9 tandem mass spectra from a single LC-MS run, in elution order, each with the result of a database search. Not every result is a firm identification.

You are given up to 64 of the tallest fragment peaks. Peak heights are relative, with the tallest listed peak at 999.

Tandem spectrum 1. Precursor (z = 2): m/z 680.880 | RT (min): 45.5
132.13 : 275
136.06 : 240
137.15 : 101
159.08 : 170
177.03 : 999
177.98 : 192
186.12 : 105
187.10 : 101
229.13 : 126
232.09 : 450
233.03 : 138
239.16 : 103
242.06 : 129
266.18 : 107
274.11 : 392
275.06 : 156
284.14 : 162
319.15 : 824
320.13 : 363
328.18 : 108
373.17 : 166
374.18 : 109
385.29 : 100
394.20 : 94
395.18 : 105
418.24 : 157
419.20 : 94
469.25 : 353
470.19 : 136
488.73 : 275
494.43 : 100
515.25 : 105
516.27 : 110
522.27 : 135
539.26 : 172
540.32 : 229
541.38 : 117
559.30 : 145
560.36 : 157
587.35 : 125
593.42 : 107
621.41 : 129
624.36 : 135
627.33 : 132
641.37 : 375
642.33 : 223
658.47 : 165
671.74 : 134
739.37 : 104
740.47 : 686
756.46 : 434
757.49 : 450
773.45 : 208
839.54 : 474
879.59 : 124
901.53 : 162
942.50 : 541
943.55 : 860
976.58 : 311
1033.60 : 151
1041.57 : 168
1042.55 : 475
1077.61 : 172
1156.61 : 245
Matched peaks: 242.06 = y2 | 627.33 = y6 | 740.47 = y7 | 839.54 = y8 | 976.58 = y9 | 1077.61 = y10 | 624.36 = y12++ | 284.14 = b3 | 385.29 = b4 | 522.27 = b5 | 621.41 = b6 | 266.18 = b3-H2O | 901.53 = b9-H2O | 494.43 = a5 | 671.74 = precursor-H2O++
Ranking:
- LGITHVLNAAEGR(+10.01) (99%)
Mods: a heavy SILAC label on R13
Calculated monoisotopic mass: 1359.7498 Da
Protein's organism: Homo sapiens
Neutral mass: 1359.745 Da

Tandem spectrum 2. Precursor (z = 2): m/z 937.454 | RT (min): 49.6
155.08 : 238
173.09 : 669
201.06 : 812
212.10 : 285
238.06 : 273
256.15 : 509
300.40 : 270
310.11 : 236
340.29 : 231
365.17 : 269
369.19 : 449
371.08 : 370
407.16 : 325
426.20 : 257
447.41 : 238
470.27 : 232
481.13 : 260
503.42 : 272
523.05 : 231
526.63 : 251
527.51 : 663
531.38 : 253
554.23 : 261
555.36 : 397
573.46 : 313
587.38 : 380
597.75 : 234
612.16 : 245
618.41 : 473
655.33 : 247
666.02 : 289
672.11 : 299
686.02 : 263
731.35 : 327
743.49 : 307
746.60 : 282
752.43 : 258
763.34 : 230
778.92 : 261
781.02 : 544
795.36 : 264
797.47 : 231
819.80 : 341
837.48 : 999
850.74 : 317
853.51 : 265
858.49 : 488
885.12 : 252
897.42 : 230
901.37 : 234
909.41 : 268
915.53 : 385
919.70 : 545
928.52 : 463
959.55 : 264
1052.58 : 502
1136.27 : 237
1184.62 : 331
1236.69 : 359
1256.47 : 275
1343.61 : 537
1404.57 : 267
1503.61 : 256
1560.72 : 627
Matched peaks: 155.08 = y1 | 256.15 = y2 | 369.19 = y3 | 470.27 = y4 | 743.49 = y6 | 858.49 = y7 | 915.53 = y8 | 1052.58 = y9 | 526.63 = y9++ | 1256.47 = y11 | 1343.61 = y12 | 1503.61 = y13 | 752.43 = y13++ | 1560.72 = y14 | 781.02 = y14++ | 837.48 = y15++ | 201.06 = b2 | 371.08 = b4 | 531.38 = b5 | 618.41 = b6 | 959.55 = b9 | 1404.57 = b13 | 238.06 = y2-H2O | 897.42 = y8-H2O | 173.09 = a2 | 503.42 = a5 | 928.52 = precursor-H2O++
Ranking:
- TVIGC(+57.02)SGFHGDC(+57.02)LTLTK(+8.01) (99%)
Mods: carbamidomethylation on C5, carbamidomethylation on C12 and a heavy SILAC label on K17
Calculated monoisotopic mass: 1872.8954 Da
Protein's organism: Homo sapiens
Neutral mass: 1872.893 Da

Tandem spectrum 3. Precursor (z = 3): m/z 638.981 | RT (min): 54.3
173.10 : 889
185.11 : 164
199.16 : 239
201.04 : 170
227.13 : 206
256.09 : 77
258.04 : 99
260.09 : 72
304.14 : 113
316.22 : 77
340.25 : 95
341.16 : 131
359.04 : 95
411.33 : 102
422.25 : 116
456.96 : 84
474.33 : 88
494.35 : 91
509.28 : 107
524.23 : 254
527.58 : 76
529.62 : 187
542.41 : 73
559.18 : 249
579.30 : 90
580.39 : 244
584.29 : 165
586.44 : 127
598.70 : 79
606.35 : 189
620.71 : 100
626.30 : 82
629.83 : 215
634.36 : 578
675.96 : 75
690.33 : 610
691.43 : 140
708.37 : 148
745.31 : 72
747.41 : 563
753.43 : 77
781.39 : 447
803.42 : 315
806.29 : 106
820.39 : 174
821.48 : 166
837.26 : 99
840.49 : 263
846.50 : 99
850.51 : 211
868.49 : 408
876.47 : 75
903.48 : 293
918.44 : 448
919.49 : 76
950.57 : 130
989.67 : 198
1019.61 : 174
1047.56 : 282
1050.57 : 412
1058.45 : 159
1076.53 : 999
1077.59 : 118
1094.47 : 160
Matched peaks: 422.25 = y3 | 509.28 = y4 | 580.39 = y5 | 708.37 = y6 | 411.33 = y7++ | 950.57 = y8 | 1047.56 = y9 | 524.23 = y9++ | 634.36 = b5 | 781.39 = b6 | 868.49 = b7 | 1094.47 = b9 | 747.41 = b13++ | 850.51 = b7-H2O | 474.33 = b8-H2O++ | 1076.53 = b9-H2O | 606.35 = a5 | 753.43 = a6 | 840.49 = a7 | 1077.59 = b9-H2O M+1
Ranking:
- (+57.02)-RFGSEFSPELQASFQK (65%)
- RFGSE(+57.02)FSPELQASFQK (10%)
Too few site-determining ions to place the modification firmly.
Neutral mass: 1913.921 Da

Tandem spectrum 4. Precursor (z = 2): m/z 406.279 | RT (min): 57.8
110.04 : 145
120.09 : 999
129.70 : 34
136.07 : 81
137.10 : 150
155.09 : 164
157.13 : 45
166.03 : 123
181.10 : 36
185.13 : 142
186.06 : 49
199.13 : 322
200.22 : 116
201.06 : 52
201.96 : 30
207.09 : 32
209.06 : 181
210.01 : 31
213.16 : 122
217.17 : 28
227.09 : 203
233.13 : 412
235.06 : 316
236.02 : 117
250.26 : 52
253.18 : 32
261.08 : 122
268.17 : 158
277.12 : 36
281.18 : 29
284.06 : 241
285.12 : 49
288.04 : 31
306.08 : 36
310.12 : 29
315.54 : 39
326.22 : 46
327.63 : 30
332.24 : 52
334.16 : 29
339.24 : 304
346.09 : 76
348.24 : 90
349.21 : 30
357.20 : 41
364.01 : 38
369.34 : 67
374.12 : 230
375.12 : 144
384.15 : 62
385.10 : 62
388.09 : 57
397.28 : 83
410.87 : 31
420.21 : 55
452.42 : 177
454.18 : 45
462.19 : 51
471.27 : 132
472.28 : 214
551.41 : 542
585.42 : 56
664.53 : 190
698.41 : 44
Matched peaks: 155.09 = y1 | 268.17 = y2 | 339.24 = y3 | 452.42 = y4 | 551.41 = y5 | 664.53 = y6 | 261.08 = b2 | 137.10 = y1-H2O | 250.26 = y2-H2O | 233.13 = a2 | 332.24 = a3 | 397.28 = precursor-H2O++
Ranking:
- FLVIALK(+8.01) (99%)
Mods: a heavy SILAC label on K7
Calculated monoisotopic mass: 810.5459 Da
Neutral mass: 810.543 Da

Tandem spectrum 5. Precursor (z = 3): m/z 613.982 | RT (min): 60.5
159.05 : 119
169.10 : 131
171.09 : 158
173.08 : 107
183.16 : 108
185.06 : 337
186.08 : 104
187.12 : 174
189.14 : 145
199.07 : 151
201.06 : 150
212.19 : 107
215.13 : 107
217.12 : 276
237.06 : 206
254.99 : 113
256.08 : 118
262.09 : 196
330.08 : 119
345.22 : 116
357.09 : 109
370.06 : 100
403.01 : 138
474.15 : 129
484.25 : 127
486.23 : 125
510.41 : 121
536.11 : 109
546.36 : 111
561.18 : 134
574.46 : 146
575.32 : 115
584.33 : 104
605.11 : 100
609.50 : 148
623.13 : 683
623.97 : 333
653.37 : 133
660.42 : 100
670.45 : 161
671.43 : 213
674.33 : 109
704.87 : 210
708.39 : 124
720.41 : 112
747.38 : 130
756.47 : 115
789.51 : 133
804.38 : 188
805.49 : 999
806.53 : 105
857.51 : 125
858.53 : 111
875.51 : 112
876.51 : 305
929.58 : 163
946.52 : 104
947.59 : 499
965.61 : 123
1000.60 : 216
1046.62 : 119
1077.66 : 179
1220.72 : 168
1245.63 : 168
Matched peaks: 185.06 = y1 | 708.39 = y5 | 805.49 = y6 | 876.51 = y7 | 947.59 = y8 | 1046.62 = y9 | 1220.72 = y11 | 660.42 = y12++ | 929.58 = y8-H2O | 169.10 = b2-NH3 | 875.51 = b9-H2O | 946.52 = b10-H2O | 159.05 = imm. W | 806.53 = y6 M+1
Ranking:
- ANSFTVSSVAAPSWLHR(+10.01) (99%)
Mods: a heavy SILAC label on R17
Calculated monoisotopic mass: 1838.9303 Da
Protein's organism: Homo sapiens
Neutral mass: 1838.924 Da

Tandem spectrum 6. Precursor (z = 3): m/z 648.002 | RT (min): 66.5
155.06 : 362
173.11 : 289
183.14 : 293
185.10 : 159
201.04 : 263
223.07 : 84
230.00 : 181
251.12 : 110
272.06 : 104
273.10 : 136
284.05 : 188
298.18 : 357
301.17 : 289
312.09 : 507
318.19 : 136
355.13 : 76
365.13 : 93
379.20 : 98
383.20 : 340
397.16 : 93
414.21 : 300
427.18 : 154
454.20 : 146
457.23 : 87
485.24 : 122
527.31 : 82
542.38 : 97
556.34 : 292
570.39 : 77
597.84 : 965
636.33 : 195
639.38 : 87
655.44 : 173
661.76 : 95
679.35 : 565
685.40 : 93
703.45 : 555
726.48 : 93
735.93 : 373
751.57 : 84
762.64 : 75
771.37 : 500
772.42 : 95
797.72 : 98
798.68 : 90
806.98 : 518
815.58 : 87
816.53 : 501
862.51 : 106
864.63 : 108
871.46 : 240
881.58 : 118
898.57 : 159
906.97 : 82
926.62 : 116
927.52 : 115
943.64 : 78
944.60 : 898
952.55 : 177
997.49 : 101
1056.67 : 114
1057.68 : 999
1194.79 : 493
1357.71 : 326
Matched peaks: 185.10 = y1 | 298.18 = y2 | 427.18 = y3 | 556.34 = y4 | 703.45 = y5 | 816.53 = y6 | 944.60 = y7 | 1057.68 = y8 | 1194.79 = y9 | 597.84 = y9++ | 1357.71 = y10 | 679.35 = y10++ | 735.93 = y11++ | 771.37 = y12++ | 806.98 = y13++ | 871.46 = y14++ | 906.97 = y15++ | 926.62 = y7-H2O | 762.64 = y12-H2O++ | 862.51 = y14-H2O++ | 183.14 = b2-H2O | 312.09 = b3-H2O | 383.20 = b4-H2O | 454.20 = b5-H2O | 173.11 = a2
Ranking:
- EAEAAIYHLQLFEELR(+10.01) (99%)
Mods: a heavy SILAC label on R16
Calculated monoisotopic mass: 1940.9871 Da
Protein's organism: Homo sapiens
Neutral mass: 1940.984 Da

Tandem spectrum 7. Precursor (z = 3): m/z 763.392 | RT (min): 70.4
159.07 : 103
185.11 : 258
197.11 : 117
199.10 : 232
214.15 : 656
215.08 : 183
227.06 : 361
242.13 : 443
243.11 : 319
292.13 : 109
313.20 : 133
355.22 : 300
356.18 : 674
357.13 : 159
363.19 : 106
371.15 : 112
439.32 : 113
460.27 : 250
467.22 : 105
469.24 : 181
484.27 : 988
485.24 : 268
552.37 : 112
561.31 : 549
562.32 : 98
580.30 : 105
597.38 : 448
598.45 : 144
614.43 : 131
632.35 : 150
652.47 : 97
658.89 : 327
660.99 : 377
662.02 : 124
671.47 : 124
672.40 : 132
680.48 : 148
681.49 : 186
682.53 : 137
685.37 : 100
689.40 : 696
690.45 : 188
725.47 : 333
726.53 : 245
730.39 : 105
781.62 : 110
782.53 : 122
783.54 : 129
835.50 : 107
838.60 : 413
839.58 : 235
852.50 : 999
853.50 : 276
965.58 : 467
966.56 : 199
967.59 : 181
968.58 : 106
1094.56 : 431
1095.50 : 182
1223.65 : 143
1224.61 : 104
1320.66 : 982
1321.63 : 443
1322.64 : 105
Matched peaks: no ion series assigned
Ranking: unidentified
Neutral mass: 2287.154 Da

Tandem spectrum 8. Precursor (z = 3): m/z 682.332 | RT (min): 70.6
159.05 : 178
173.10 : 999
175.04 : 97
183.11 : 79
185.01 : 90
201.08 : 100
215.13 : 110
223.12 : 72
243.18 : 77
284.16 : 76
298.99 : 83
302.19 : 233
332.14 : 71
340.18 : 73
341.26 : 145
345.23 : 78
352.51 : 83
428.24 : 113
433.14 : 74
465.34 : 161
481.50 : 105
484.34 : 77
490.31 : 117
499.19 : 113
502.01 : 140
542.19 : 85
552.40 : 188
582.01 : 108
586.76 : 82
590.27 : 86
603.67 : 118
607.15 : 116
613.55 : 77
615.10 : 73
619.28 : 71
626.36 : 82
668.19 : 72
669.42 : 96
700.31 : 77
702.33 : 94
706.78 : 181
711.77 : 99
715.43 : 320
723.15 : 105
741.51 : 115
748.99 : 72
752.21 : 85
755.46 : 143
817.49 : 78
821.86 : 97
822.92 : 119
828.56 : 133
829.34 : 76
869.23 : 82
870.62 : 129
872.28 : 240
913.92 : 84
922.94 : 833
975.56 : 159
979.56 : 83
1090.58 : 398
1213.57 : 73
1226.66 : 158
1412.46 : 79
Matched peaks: 465.34 = y3 | 552.40 = y4 | 715.43 = y5 | 828.56 = y6 | 975.56 = y7 | 1090.58 = y8 | 1226.66 = y9 | 706.78 = y10++ | 821.86 = y12++ | 582.01 = y13+++ | 922.94 = y14++ | 979.56 = y15++ | 201.08 = b2 | 755.46 = y11-H2O++ | 183.11 = b2-H2O | 173.10 = a2 | 490.31 = a5 | 302.19 = b3 or y2 | 872.28 = y13++ or b14++ | 159.05 = imm. W
Ranking:
- SITTDDWK(+8.01)DFLYSYFK(+8.01) (99%)
Mods: a heavy SILAC label on K8 and a heavy SILAC label on K16
Calculated monoisotopic mass: 2043.9801 Da
Protein's organism: Homo sapiens
Neutral mass: 2043.974 Da

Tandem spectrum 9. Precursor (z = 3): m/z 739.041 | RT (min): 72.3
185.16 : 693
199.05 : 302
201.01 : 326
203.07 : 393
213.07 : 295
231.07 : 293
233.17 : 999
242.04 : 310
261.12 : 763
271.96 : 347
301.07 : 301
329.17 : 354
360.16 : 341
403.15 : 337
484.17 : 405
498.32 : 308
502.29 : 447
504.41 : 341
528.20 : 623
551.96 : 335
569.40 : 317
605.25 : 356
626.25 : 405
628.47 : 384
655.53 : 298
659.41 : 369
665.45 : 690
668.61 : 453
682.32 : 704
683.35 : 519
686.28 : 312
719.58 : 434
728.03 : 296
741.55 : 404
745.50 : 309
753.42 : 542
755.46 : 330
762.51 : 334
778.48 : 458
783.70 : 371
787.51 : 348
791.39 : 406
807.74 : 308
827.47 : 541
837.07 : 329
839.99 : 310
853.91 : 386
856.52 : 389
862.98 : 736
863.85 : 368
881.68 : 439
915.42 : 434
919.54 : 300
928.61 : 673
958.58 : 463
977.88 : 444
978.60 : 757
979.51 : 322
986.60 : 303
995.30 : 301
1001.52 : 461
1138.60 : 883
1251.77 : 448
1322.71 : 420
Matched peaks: 185.16 = y1 | 528.20 = y4 | 665.45 = y5 | 778.48 = y6 | 978.60 = y8 | 1138.60 = y9 | 1251.77 = y10 | 626.25 = y10++ | 1322.71 = y11 | 827.47 = y14++ | 862.98 = y15++ | 928.61 = y16++ | 977.88 = y17++ | 261.12 = b2 | 360.16 = b3 | 233.17 = a2 | 719.58 = y12++ or b13++ | 979.51 = y8 M+1
Ranking:
- FLVMASEDALC(+57.02)TVLHLTER(+10.01) (99%)
Mods: carbamidomethylation on C11 and a heavy SILAC label on R19
Calculated monoisotopic mass: 2214.1052 Da
Protein's organism: Homo sapiens
Neutral mass: 2214.101 Da

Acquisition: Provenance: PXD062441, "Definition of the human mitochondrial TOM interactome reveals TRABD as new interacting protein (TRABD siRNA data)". Organism: Homo sapiens. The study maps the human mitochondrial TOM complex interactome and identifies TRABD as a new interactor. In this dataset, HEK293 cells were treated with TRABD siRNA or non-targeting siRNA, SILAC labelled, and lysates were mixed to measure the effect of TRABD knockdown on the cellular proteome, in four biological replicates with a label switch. Sample conditions: strain: HEK293 Flp-In T-REx; material: whole cell lysate; medium: SILAC DMEM high glucose with 10% dialyzed FBS; time: 72 h after siRNA transfection; silac mix: TRABD siRNA versus non-targeting siRNA. Protein digestion was performed with trypsin. Data were collected with HCD fragmentation on Orbitrap Ascend. Fragment masses are of low resolution, good to about 0.5 m/z.